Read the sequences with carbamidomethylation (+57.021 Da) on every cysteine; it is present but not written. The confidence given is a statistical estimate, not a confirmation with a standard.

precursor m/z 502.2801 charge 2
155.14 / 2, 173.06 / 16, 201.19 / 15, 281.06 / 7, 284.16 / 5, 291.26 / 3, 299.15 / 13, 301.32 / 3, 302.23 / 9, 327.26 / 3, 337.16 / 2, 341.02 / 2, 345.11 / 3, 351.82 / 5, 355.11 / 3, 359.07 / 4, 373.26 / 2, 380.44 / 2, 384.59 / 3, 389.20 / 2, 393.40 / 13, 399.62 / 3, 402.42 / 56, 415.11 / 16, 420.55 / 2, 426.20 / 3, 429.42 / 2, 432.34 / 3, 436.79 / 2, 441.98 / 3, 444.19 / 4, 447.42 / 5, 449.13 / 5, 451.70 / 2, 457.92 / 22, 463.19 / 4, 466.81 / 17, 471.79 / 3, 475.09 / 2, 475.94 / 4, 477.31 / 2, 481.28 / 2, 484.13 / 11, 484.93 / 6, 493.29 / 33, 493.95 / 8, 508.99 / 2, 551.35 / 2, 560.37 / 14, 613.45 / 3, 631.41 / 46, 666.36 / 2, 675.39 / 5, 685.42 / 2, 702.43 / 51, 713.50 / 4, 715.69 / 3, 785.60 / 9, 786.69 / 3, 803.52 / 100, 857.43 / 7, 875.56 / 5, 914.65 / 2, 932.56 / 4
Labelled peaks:
803.52	y_8
402.42	y_8²⁺
702.43	y_7
631.41	y_6
493.29	precursor-H2O²⁺
457.92	y_9-H2O²⁺
466.81	y_9²⁺
173.06	a_2
201.19	b_2
560.37	y_5
393.40	y_8-H2O²⁺
302.23	b_3
857.43	b_9
447.42	y_4
284.16	b_3-H2O
351.82	y_7²⁺
444.19	b_5
932.56	y_9
713.50	b_7
613.45	y_6-H2O
355.11	b_4-H2O
426.20	b_5-H2O
291.26	y_3
373.26	b_4
Sequence: AETAALRGSK (0.99)
Mods: none; Precursor mass error: -0.2 ppm; Matched intensity: 73%; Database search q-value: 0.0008; Observed mass: 1002.546 Da; Stretches of unproven order: G8-S9

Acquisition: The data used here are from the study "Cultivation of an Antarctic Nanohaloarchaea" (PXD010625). The sample: run type: fraction series; organism: Candidatus Nanohaloarchaeum antarcticus with Halorubrum lacusprofundi (enrichment co-culture); material: cells (whole cell protein extract); extract: SDS-PAGE gel slice, in-gel trypsin digest; fraction: gel slice 175-315 kDa. Protease used: trypsin. Measurements were performed with Orbitrap Fusion Lumos as the instrument. Low-resolution MS/MS; allow 0.5 m/z on fragment masses.